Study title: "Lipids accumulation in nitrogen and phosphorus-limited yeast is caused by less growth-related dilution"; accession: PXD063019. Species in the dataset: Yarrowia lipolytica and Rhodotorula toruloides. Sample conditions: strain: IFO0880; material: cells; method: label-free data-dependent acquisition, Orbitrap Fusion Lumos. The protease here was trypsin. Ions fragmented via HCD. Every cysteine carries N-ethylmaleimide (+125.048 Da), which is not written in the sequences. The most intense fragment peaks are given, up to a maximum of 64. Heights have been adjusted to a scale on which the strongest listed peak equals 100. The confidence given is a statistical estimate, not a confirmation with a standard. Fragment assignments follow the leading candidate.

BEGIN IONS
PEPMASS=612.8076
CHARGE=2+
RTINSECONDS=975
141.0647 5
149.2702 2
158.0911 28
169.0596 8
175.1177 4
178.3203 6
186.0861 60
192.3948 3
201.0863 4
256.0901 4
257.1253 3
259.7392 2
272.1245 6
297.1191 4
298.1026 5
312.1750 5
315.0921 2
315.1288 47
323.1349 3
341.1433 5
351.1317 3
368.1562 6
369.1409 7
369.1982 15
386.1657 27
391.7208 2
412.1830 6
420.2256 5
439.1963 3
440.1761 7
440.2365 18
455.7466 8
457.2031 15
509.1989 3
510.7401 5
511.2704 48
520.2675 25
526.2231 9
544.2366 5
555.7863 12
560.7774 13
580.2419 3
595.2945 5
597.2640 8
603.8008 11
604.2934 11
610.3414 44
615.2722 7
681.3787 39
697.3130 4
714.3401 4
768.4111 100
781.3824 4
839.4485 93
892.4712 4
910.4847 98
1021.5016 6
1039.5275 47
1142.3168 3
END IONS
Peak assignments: y_1+ +R (175.1177); y_2+ +H (312.1750); y_3+ +G (369.1982); y_4+ +A (440.2365); y_5+ +A (511.2704); y_6+ +V (610.3414); y_7+ +A (681.3787); y_8+ +S (768.4111); y_9+ +A (839.4485); y_9++ (420.2256); y_10+ +A (910.4847); y_10++ (455.7466); y_11+ +E (1039.5275); y_11++ (520.2675); y_12++ +A (555.7863); b_2+ +NA (186.0861); b_3+ +E (315.1288); b_4+ +A (386.1657); b_5+ +A (457.2031); b_6+ +S (544.2366); b_7+ +A (615.2722); b_8+ +V (714.3401); y_10-H2O+ (892.4712); b_2-NH3+ (169.0596); b_3-H2O+ (297.1191); b_3-NH3+ (298.1026); b_4-H2O+ (368.1562); b_4-NH3+ (369.1409); b_5-H2O+ (439.1963); b_5-NH3+ (440.1761); b_6-H2O+ (526.2231); b_7-H2O+ (597.2640); b_8-NH3+ (697.3130); a_2+ (158.0911); precursor-H2O++ (603.8008); precursor-NH3++ (604.2934); internal AE (201.0863); internal AEA (272.1245)
Top hit: NAEAASAVAAGHR
ID confidence: near certain
Formula: C49H81N19O18
Matched intensity: 91%
Cleavages seen: 12 of 12
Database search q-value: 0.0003